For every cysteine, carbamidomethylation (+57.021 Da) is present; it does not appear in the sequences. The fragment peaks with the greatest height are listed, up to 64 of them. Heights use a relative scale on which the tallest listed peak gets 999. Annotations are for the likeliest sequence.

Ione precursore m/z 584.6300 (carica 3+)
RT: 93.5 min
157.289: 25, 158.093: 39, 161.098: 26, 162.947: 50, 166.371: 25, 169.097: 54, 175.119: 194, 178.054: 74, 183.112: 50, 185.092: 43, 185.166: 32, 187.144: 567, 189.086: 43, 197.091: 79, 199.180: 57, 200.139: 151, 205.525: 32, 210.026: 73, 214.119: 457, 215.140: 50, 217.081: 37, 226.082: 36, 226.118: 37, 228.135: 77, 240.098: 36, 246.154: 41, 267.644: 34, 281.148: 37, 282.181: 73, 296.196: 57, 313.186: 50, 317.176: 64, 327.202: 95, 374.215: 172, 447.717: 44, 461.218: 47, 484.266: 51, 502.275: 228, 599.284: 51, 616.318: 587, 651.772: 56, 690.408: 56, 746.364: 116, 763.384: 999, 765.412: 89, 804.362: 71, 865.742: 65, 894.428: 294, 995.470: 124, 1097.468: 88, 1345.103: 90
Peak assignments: y(1)-NH3 (158.093), y(1) (175.119), int(SE-CO) (189.086), b(2)-NH3 (197.091), int(NI-CO) (200.139), b(2) (214.119), int(SE) (217.081), int(NI) (228.135), y(2) (246.154), b(3) (327.202), y(3) (374.215), y(7)^2 (447.717), y(4)-H2O (484.266), y(4) (502.275), y(5)-NH3 (599.284), y(5) (616.318), y(6)-NH3 (746.364), y(6) (763.384), y(7) (894.428), y(8) (995.470)
Assignment: VNILSETTMFNQQAR (confidence 99%)
Modifications: none; Matched intensity: 64%; Backbone bonds with an ion: 10 of 14; Order not fixed by the main ion series: V1-N2, L4-T7

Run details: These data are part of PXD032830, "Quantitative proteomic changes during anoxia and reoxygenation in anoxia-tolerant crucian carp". Tissue lysis, acetone precipitation, reduction and alkylation, trypsin digestion, ZipTip C18 cleanup; nano-LC on a 50 cm PepMap C18 column with a Q Exactive, data-dependent top-10 HCD, label-free quantification. Conditions of this sample: organism: Carassius carassius. Proteins were cut into peptides with trypsin. Acquisition was done on Q Exactive.